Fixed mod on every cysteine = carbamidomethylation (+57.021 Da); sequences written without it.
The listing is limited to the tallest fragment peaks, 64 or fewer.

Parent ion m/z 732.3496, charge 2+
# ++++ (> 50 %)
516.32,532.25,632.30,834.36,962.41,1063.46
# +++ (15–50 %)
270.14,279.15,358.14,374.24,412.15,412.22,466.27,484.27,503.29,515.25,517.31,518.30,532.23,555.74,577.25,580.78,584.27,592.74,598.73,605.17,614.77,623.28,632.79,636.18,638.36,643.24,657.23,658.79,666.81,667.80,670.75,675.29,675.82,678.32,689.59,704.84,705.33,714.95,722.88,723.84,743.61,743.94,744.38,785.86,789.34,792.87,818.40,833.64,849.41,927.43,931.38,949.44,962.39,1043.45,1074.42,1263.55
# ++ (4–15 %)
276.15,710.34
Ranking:
1. ISSLTQNDQNESK	99%
Elemental formula: C58H98N18O26
Monoisotopic mass: 1462.6900 Da
Share of listed intensity explained: 27%
Cleavages seen: 6 of 12
From protein: Chromosome partition protein Smc (NEF87_004195, A0ABY6HWM7)
Location: 314-326
Order not fixed by the main ion series: S3-L4, D8-K13
Annotation:
270.14: b3-H2O
358.14: QND internal
484.27: b5-H2O
532.23: y9++
623.28: y11-H2O++
632.30: y11++
666.81: y12-H2O++
675.82: y12++
723.84: parent-NH3++
744.38: b7
834.36: y7
962.41: y8
1063.46: y9

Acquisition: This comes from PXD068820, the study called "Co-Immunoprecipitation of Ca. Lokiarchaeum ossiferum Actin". Sample source (organism): Candidatus Lokiarchaeum ossiferum. Recorded for this sample: material: formaldehyde-crosslinked cell lysate; treatment: anti-Lokiactin antibody pull-down; extract: immunoprecipitation, on-bead digest. Enzyme used for proteolysis: trypsin. The peptides were measured on timsTOF HT.